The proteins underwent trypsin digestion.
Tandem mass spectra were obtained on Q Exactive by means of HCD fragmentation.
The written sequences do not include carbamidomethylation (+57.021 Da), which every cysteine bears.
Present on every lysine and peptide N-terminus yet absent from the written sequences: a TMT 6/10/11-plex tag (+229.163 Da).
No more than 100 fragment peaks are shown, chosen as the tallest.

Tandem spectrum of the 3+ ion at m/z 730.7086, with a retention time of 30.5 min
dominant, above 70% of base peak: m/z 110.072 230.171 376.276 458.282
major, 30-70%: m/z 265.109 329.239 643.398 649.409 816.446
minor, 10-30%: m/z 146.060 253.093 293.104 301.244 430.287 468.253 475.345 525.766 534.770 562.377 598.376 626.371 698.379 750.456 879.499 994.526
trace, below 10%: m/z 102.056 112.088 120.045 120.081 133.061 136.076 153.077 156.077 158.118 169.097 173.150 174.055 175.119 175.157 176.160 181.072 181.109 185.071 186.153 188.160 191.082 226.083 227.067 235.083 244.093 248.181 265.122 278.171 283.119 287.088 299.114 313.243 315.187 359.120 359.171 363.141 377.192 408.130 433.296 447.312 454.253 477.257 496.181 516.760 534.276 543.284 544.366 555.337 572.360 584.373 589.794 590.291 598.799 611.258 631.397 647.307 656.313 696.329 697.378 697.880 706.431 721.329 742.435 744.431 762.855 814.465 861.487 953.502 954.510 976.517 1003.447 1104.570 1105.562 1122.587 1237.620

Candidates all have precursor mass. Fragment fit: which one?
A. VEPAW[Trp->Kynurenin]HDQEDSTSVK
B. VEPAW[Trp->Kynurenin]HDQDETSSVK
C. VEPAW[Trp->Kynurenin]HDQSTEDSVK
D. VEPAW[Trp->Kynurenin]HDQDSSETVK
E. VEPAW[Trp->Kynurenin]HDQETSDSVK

Answer: B
A count of matched b and y ions gives 16 for A, 19 for B, 16 for C, 16 for D and 15 for E.

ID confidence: 90%
Annotated peaks:
376.276  y1
475.345  y2
562.377  y3
649.409  y4
750.456  y5
879.499  y6
994.526  y7
1122.587  y8
1237.620  y9
329.239  b1
458.282  b2
555.337  b3
626.371  b4
816.446  b5
953.502  b6
477.257  b6^2+
534.770  b7^2+
598.799  b8^2+
656.313  b9^2+
544.366  y3-H2O
631.397  y4-H2O
861.487  y6-H2O
976.517  y7-H2O
1104.570  y8-H2O
1105.562  y8-NH3
468.253  b6-H2O^2+
525.766  b7-H2O^2+
589.794  b8-H2O^2+
590.291  b8-NH3^2+
647.307  b9-H2O^2+
301.244  a1
430.287  a2
598.376  a4
169.097  internal PA
244.093  internal DQ
253.093  internal HD
359.120  internal DQD
359.171  internal PAW[Trp->Kynurenin]
496.181  internal HDQD
611.258  internal PAW[Trp->Kynurenin]HD
102.056  imm E
110.072  imm H
230.171  tag ion